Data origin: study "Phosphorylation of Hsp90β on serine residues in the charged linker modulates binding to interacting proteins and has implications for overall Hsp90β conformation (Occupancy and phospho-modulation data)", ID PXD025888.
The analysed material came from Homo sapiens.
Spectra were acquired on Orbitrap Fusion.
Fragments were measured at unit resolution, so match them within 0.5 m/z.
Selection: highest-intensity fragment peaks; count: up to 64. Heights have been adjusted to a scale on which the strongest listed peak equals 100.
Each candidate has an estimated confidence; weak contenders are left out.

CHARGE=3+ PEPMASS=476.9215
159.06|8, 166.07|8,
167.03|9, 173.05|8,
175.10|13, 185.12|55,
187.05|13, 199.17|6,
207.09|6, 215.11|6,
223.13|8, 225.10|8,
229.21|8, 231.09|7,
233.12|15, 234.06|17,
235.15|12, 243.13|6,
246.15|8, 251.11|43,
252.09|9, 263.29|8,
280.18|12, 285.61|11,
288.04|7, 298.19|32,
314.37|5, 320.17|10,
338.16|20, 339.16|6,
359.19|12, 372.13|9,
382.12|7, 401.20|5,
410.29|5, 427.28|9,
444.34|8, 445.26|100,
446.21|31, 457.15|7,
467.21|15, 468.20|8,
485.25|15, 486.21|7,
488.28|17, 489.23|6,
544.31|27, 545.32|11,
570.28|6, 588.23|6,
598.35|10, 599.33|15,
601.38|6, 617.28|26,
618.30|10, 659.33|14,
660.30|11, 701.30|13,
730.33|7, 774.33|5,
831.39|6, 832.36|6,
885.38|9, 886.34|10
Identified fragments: 185.12 y(1)+ +R[+10.0083], 298.19 y(2)+ +L, 445.26 y(3)+ +F, 544.31 y(4)+ +V, 659.33 y(5)+ +D, 774.33 y(6)+ +D, 831.39 y(7)+ +G, 251.11 b(2)+ +LH, 338.16 b(3)+ +S, 485.25 b(4)+ +F, 243.13 b(4)++, 598.35 b(5)+ +L, 885.38 b(8)+ +GDD, 280.18 y(2)-H2O+, 427.28 y(3)-H2O+, 233.12 b(2)-H2O+, 320.17 b(3)-H2O+, 467.21 b(4)-H2O+, 570.28 a(5)+, 223.13 a(2)+ or y(3)++, 446.21 y(3)+ isotope, 545.32 y(4)+ isotope
ID: LHSFLGDDVFLR[+10.0083], 99%
Modifications: a heavy SILAC label on R12
Molecular formula: C60[13C]6H99N13[15N]4O18
Explained intensity: 54%
Stretches of unproven order: L1-H2